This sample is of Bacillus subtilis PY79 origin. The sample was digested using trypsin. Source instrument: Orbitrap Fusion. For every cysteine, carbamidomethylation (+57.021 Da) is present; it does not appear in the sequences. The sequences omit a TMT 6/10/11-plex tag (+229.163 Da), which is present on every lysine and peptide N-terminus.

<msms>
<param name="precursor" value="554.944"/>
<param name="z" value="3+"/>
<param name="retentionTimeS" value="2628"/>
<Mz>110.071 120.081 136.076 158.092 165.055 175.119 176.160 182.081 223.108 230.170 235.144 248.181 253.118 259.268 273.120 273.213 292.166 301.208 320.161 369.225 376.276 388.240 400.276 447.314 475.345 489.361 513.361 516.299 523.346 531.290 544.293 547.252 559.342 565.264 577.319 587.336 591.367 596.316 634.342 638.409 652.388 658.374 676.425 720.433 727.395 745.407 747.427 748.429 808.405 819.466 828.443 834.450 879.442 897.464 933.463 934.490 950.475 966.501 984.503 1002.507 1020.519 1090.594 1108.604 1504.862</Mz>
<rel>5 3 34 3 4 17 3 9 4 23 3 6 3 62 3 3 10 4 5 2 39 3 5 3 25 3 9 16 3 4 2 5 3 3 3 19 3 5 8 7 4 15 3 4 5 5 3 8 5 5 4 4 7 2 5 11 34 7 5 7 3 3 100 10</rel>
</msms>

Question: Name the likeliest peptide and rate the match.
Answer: SAQAASTSSYVQAY
Reliability: very high, 98%

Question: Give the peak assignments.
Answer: 136.076: imm. Y, 182.081: y1, 230.170: whole tag, 253.118: y2, 388.240: b2, 516.299: b3, 559.342: a4, 587.336: b4, 658.374: b5, 727.395: b6-H2O, 745.407: b6, 828.443: b7-H2O, 1002.507: b9-H2O, 1020.519: b9

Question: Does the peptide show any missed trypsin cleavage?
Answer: Missed cleavages: none.

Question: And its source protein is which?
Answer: FMN reductase (NADPH) (nfrA1, P39605), residues 33 to 46.

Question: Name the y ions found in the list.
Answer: y1 and y2.

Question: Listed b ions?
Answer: b2, b3, b4, b5, b6 and b9.